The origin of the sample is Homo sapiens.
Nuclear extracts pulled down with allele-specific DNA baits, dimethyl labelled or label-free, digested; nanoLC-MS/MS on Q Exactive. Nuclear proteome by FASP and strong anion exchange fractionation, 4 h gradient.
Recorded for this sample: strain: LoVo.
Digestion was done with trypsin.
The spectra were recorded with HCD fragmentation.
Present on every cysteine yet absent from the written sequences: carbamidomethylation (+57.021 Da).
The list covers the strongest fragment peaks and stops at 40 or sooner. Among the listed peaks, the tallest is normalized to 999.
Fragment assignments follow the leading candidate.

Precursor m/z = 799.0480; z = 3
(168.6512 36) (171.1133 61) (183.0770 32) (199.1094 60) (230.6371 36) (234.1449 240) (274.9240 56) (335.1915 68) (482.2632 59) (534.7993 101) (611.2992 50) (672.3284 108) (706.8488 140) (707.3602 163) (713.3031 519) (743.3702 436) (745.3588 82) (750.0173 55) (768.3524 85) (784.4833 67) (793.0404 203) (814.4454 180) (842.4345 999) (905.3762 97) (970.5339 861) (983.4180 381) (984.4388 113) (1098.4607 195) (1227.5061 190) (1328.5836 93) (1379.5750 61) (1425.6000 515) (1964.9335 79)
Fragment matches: 234.1449 y2+ +SK | 335.1915 y3+ +T | 482.2632 y4+ +F | 611.2992 y5+ +E | 983.4180 y8+ +NEE | 1098.4607 y9+ +N[Deamidated] | 1227.5061 y10+ +E | 1425.6000 y12+ +PT | 713.3031 y12++ | 672.3284 b6+ | 743.3702 b7+ +A | 842.4345 b8+ +V | 970.5339 b9+ +K | 706.8488 b13++ | 768.3524 y13-H2O++ | 814.4454 a8+ | 793.0404 prec-H2O+++ | 171.1133 int(VA) | 199.1094 int(PT)
Leading candidate: ADRETVAVKPTEN[Deamidated]NEEEFTSK
Conf.: 0.98
Mods: deamidation on N13
Formula: C100H159N27O41
Calculated monoisotopic mass: 2394.1187 Da
Bonds covered: 11 of 20
Species: Homo sapiens